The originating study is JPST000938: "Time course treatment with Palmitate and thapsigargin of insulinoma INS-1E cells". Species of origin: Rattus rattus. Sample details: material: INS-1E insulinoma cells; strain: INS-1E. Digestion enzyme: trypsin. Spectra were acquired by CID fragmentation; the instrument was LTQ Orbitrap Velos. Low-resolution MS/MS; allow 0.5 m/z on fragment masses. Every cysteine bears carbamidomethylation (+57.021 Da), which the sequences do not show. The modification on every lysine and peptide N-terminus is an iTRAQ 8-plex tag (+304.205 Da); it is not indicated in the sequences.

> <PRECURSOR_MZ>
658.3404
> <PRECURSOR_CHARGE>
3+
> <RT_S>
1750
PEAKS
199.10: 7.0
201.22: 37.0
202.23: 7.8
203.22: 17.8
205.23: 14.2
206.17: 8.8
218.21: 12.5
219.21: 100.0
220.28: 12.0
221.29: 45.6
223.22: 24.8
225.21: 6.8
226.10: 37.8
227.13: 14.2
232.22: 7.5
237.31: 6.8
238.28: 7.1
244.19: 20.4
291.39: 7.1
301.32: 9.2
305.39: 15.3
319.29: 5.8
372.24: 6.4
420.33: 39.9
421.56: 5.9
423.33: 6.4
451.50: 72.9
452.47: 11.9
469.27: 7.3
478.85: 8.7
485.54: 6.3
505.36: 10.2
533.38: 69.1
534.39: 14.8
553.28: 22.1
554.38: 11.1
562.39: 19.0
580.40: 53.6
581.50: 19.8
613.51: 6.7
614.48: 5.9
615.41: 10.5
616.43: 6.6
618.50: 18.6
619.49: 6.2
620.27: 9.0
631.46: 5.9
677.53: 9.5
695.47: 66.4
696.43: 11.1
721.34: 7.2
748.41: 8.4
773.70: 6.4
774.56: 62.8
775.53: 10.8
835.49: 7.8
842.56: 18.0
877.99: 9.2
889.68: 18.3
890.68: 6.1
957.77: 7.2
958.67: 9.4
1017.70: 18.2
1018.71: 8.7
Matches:
- DLIQDQNM(+15.99)DEK 0.99
Formula: C68[13C]14H137N21[15N]2O30S
Share of listed intensity explained: 49%
Identified fragments: b1 = 420.33, y1 = 451.50, y1 13C = 452.47, y5(2+) = 478.85, a2 = 505.36, b2 = 533.38, b2 13C = 534.39, y2-H2O = 562.39, y2 = 580.40, y2 13C = 581.50, a3 = 618.50, y3-H2O = 677.53, y3 = 695.47, y3 13C = 696.43, b4 = 774.56, b4 13C = 775.53, y4 = 842.56, b5 = 889.68, b5 13C = 890.68, b6 = 1017.70, b6 13C = 1018.71